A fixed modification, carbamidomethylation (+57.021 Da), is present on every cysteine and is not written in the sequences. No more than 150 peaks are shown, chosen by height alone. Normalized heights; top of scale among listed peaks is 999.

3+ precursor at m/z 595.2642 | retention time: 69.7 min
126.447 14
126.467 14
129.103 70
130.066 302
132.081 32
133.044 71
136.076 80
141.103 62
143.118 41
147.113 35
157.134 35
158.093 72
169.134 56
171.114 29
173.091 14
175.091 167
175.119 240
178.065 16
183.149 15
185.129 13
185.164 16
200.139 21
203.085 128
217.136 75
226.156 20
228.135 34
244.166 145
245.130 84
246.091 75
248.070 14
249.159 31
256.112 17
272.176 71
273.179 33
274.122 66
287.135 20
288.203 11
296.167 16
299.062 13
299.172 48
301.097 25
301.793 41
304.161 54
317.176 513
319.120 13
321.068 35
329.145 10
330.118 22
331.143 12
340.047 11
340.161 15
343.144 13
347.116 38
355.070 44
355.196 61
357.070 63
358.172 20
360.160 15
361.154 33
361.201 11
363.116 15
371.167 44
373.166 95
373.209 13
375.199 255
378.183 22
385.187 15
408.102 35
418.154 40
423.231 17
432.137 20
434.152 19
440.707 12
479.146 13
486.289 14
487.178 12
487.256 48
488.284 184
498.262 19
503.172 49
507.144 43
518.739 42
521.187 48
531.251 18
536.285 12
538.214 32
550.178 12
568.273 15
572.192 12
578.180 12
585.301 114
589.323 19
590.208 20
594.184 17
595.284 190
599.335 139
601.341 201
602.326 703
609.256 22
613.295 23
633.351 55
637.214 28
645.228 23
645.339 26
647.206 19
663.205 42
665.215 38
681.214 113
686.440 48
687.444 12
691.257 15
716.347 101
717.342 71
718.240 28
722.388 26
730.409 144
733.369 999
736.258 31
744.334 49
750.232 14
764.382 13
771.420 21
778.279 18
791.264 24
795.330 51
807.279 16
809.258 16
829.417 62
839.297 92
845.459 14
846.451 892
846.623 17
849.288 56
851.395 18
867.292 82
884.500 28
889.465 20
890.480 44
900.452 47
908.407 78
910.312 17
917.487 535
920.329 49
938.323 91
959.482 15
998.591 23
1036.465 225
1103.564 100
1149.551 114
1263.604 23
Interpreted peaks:
ion	m/z
y1	175.119
y2	304.161
y3	375.199
y4	488.284
y5	602.326
y6	733.369
y7	846.451
y8	917.487
y9	1103.564
y10	1263.604
b2	203.085
b3	274.122
b4	361.154
b5	521.187
b6	681.214
b7	867.292
b8	938.323
y1-17	158.093
y2-17	287.135
y3-17	358.172
y5-17	585.301
y6-17	716.347
y7-17	829.417
y8-17	900.452
b3-18	256.112
b4-18	343.144
b5-18	503.172
b6-18	663.205
b7-18	849.288
b8-18	920.329
a2	175.091
a7	839.297
AL-28 internal	157.134
AL internal	185.129
NL-28 internal	200.139
LM-28 internal	217.136
NL internal	228.135
LM internal	245.130
MN internal	246.091
SC internal	248.070
CW-28 internal	319.120
CC internal	321.068
CW internal	347.116
SCC internal	408.102
CWA internal	418.154
CCW internal	507.144
CCWA internal	578.180
immonium C(cam)	133.044
Leading candidate: MAASCCWALMNLAER
Confidence: 0.99
Monoisotopic mass: 1782.7674 Da
Matched intensity: 57%
Bond coverage: 13 of 14
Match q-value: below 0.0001
Source protein: Importin-95 (SMACR_05454, A0A8S8ZI08)
Protein positions: 471-485
Taxon: Sordaria macrospora
Likely co-fragmented peptide: NAIEHDDIQIVAVNDPFIEPK/4 at m/z 595.06, with y1 147.113, y2 244.166, b3 299.172, y3 373.209, y4 486.289, y6 730.409, b7 795.330, b8 908.407, y8 959.482, b9 1036.465, b10 1149.551

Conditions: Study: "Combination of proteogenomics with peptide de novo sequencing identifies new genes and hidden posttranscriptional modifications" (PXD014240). organism=Sordaria macrospora. Recorded for this sample: strain: R19027 (wild type); genotype: wild type; genome: PRJNA391581; material: mycelium; time: 7 days; medium: BMM liquid medium; method: trypsin digestion, pH 8. Digestion: trypsin.